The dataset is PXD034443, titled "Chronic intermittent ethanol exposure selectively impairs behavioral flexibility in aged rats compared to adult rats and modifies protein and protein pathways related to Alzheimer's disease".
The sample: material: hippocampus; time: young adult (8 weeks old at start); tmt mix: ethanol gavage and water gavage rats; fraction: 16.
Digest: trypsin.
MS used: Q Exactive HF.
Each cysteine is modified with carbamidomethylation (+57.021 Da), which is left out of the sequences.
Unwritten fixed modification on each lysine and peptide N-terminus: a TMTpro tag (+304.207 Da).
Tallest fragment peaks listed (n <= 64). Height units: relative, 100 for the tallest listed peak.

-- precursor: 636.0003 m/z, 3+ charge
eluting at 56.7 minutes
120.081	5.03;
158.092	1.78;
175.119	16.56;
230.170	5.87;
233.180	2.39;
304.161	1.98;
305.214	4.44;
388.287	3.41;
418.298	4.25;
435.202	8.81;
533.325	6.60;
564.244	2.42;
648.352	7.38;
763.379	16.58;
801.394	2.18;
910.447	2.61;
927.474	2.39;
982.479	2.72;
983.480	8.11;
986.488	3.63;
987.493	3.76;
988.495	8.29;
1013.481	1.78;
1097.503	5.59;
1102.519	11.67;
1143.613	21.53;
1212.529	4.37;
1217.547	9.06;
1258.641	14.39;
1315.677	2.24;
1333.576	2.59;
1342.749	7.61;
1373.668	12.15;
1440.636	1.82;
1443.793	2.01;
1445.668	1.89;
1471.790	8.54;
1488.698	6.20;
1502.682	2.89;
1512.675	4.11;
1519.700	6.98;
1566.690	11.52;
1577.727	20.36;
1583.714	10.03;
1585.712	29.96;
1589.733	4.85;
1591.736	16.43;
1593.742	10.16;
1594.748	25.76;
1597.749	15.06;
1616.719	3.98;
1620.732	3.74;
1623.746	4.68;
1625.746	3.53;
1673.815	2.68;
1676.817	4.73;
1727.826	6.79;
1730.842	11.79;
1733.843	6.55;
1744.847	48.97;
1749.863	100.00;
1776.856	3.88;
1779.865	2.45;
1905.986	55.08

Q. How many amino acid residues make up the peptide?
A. Peptide length = 10 residues.

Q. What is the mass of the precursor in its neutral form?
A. 1904.979 Da, the result of (m/z minus 1.00728) times 3.

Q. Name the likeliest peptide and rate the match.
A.
1. LDDDFKEMER (prob. 0.99)

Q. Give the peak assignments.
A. immonium F at 120.08, y1-NH3 at 158.09, y1 at 175.12, y2 at 304.16, whole tag at 305.21, b1 at 418.30, y3 at 435.20, b2 at 533.33, y4 at 564.24, b3 at 648.35, b4 at 763.38, b5 at 910.45, y6 at 1143.61, y7 at 1258.64, b6 at 1342.75, y8 at 1373.67, a7 at 1443.79, b7 at 1471.79, y9 at 1488.70, p at 1905.99

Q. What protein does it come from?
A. Endophilin-A1 (Sh3gl2, O35179), residues 29 to 38.

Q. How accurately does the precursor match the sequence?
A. m/z (calc) = 636.0006; error = -0.4 ppm.

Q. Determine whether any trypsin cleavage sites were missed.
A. missed=1; after K6.